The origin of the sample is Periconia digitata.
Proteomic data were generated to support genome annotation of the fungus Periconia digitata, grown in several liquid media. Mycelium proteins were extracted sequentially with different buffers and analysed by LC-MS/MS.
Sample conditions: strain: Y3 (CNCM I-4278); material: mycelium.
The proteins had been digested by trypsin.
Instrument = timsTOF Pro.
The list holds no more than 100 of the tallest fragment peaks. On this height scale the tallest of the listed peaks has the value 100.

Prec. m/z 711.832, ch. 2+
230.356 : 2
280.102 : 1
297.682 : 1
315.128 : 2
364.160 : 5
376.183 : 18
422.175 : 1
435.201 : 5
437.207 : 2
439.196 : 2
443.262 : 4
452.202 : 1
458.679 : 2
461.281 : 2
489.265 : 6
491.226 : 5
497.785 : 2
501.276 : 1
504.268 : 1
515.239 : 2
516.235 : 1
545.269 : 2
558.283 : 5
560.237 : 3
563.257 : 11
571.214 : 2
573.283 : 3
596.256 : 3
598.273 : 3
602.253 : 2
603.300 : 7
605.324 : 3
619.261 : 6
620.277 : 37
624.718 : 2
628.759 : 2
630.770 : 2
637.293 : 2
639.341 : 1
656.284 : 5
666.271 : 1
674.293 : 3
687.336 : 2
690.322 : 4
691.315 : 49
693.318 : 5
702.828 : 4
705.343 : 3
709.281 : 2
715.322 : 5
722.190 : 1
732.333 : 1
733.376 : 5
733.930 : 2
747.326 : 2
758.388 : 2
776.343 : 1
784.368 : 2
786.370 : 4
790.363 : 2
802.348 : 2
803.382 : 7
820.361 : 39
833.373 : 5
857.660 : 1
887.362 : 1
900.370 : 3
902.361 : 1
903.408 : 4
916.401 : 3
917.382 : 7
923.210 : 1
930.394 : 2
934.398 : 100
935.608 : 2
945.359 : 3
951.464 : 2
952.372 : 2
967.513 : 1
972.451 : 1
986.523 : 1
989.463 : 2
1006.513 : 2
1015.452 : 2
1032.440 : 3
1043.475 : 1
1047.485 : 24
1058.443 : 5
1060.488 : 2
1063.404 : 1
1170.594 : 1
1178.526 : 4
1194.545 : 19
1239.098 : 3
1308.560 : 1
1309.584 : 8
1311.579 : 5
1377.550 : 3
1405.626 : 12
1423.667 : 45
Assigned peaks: 315.13 = int NEA | 364.16 = y3 | 376.18 = b3 | 435.20 = y4 | 489.27 = b4 | 515.24 = y10-18^2 | 563.26 = y5 | 603.30 = b5 | 620.28 = y6 | 674.29 = y7-17 | 691.32 = y7 | 702.83 = prec-18^2 | 715.32 = b6-17 | 786.37 = b7-17 | 802.35 = y8-18 | 803.38 = b7 | 820.36 = y8 | 916.40 = y9-18 | 917.38 = y9-17 | 934.40 = y9 | 1047.49 = y10 | 1194.55 = y11 | 1309.58 = y12
Match: IDFINEAGQAGC[Carbamidomethyl]K (0.99)
Calculated mass: 1421.6609 Da
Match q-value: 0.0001
Observed mass: 1421.649 Da
Specificity: one end was not made by the enzyme
Residues whose order the peaks leave open: G11-K13